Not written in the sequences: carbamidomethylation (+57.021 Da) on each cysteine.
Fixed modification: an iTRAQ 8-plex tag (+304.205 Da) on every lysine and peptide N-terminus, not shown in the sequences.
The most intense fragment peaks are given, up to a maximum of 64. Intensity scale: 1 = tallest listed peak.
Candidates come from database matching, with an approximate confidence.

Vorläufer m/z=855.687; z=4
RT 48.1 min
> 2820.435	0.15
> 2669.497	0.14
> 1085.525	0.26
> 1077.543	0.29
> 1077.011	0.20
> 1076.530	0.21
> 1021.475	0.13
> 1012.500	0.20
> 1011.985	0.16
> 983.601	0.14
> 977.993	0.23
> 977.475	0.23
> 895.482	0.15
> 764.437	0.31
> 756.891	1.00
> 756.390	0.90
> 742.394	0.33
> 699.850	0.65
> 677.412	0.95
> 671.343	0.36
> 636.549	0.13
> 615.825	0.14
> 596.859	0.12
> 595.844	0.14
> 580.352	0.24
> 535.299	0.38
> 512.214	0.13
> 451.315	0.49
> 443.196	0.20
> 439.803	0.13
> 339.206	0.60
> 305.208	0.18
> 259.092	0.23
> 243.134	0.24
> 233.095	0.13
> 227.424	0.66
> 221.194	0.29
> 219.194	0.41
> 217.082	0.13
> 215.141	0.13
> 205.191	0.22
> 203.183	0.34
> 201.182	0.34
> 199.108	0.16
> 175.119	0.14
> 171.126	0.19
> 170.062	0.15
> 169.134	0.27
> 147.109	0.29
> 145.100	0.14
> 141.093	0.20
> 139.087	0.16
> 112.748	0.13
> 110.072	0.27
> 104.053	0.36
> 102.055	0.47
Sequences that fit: {"TEPGTATNHQGLPVMDSEILEMSPEK": "90%"}
Modified residues: only the fixed ones
Organism: Capra hircus
Observed mass: 3418.719 Da
Order not fixed by the main ion series: T1-E2, P3-Q10, P13-D16, S17-E18, I19-E21
Annotated peaks: immonium E (102.055) | immonium M (104.053) | immonium H (110.072) | internal SE (217.082) | internal EI (243.134) | y(3)(2+) (339.206) | internal PVMD (443.196) | y(1) (451.315) | b(2) (535.299) | y(2) (580.352) | b(10)(2+) (671.343) | y(3) (677.412) | b(11)(2+) (699.850) | b(12)(2+) (756.390) | b(12)(2+) iso1 (756.891) | y(4) (764.437) | y(5) (895.482) | b(16)(2+) (977.475) | b(17)-H2O(2+) (1011.985) | b(17)-NH3(2+) (1012.500) | b(18)-H2O(2+) (1076.530) | b(18)-NH3(2+) (1077.011) | b(18)(2+) (1085.525)

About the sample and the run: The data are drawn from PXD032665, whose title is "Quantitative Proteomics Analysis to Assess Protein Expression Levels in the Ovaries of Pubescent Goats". Sample from Capra hircus. Sample conditions: strain: Anhui white goat; material: ovary; itraq mix: prepubertal and pubertal ovaries. The peptides come from proteins digested with trypsin. The spectra were recorded on Q Exactive HF.